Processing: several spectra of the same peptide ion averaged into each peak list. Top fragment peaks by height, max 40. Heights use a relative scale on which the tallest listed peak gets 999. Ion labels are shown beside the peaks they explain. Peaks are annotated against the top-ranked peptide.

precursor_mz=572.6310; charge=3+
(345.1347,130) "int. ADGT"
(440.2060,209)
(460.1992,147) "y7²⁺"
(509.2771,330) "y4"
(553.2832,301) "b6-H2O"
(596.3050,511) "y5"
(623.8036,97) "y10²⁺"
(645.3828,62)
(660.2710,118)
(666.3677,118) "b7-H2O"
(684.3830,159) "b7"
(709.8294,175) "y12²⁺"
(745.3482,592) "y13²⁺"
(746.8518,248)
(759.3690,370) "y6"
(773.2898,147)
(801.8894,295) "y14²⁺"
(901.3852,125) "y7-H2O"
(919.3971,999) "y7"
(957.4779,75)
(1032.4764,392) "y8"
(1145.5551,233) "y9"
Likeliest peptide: ILADGTLIC[Carbamidomethyl]YSPQHK (0.99)
Modified residues: carbamidomethylation on C9
Molecular formula: C76H122N20O23S
Calculated mass: 1714.8712 Da
Matched intensity: 85%

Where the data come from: Organism(s): Zea mays. The technique used to fragment the peptides was CID.